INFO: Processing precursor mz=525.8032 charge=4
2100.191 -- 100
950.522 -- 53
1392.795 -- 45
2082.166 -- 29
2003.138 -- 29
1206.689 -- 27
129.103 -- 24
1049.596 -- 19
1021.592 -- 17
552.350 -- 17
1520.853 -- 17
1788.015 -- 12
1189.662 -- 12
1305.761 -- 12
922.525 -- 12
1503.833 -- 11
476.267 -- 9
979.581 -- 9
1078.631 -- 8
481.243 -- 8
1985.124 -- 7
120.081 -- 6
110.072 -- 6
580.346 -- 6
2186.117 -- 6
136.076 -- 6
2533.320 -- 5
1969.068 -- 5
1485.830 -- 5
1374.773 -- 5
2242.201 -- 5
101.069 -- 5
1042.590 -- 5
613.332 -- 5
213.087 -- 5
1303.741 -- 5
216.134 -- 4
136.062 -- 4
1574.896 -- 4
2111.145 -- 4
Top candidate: PSKGPLQSVQVFGRKKTATA
Assignment confidence: 90%
Modifications: none | Elemental formula: C93H158N28O27 | Theoretical neutral mass: 2099.1851 Da | Mass error: -0.7 ppm | Backbone bonds with an ion: 8 of 19 | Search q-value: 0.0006 | Protein match: Small ribosomal subunit protein uS9 (Rps16, P14131) | Protein positions: 2-21 | Protein's organism: Mus musculus | Precursor neutral mass: 2099.184 Da
Peaks accounted for:
2100.191 -- 100 [precursor]
950.522 -- 53 [n/a]
1392.795 -- 45 [y13]
2082.166 -- 29 [n/a]
2003.138 -- 29 [y19]
1206.689 -- 27 [y11]
129.103 -- 24 [n/a]
1049.596 -- 19 [n/a]
1021.592 -- 17 [n/a]
552.350 -- 17 [a6]
1520.853 -- 17 [y14]
1788.015 -- 12 [y17]
1189.662 -- 12 [y11-NH3]
1305.761 -- 12 [y12]
922.525 -- 12 [n/a]
1503.833 -- 11 [y14-NH3]
476.267 -- 9 [n/a]
979.581 -- 9 [y9]
1078.631 -- 8 [y10]
481.243 -- 8 [n/a]
1985.124 -- 7 [y19-H2O]
120.081 -- 6 [immonium F]
110.072 -- 6 [n/a]
580.346 -- 6 [b6]
2186.117 -- 6 [n/a]
136.076 -- 6 [n/a]
2533.320 -- 5 [n/a]
1969.068 -- 5 [n/a]
1485.830 -- 5 [n/a]
1374.773 -- 5 [y13-H2O]
2242.201 -- 5 [n/a]
101.069 -- 5 [immonium Q]
1042.590 -- 5 [n/a]
613.332 -- 5 [n/a]
213.087 -- 5 [n/a]
1303.741 -- 5 [n/a]
216.134 -- 4 [n/a]
136.062 -- 4 [n/a]
1574.896 -- 4 [n/a]
2111.145 -- 4 [n/a]

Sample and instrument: Sample from Mus musculus. Recorded for this sample: extract: 80% acetonitrile supernatant, HLB solid phase extraction, reduced and alkylated peptides. Was there a digestion step? No, the peptides were measured without protease treatment. Data were collected on Q Exactive.